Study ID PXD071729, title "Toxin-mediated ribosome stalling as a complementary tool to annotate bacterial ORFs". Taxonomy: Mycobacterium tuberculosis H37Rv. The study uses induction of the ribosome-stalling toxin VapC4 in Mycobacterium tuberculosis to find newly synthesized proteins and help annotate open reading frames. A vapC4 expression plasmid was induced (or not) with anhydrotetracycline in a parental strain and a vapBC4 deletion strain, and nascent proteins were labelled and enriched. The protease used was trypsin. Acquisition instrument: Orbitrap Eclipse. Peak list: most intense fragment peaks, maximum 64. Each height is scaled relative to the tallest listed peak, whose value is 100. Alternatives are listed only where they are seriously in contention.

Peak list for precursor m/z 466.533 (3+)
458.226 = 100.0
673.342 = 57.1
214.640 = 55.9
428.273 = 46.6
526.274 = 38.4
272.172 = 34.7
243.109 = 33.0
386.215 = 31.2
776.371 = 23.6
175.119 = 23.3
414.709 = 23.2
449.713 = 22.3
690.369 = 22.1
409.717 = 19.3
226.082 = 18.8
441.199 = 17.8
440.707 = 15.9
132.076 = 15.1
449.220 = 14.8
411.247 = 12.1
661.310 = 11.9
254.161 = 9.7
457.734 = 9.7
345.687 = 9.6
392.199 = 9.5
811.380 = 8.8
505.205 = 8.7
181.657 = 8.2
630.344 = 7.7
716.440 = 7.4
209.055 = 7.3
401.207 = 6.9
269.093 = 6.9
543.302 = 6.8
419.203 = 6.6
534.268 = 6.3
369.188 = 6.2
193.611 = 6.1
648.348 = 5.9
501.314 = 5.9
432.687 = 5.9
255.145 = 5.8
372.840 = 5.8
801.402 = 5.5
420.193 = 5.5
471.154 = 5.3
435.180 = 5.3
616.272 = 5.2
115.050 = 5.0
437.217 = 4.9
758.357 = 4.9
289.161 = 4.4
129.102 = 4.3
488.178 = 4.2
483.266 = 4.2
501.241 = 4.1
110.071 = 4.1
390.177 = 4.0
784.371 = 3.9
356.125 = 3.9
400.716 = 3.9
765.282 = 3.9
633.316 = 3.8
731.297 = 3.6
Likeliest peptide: QWHNTDDDPNR
ID confidence: 90%
Molecular formula: C57H80N20O22; Monoisotopic mass: 1396.5756 Da; Explained intensity: 10%; Protein match: DNA ADP-ribosyl transferase (darT, O53604); Position in protein: 166-176
Marked peaks: 175.12 y1; 289.16 y2; 386.22 y3; 193.61 y3^2+; 501.24 y4; 616.27 y5; 731.30 y6; 369.19 y3-17; 435.18 b3-17; 110.07 imm. H
Likely also present: NQFDRPR (2+, m/z 466.74): 243.11 b2; 272.17 y2; 390.18 b3; 428.27 y3; 505.21 b4; 543.30 y4; 661.31 b5; 690.37 y5; 758.36 b6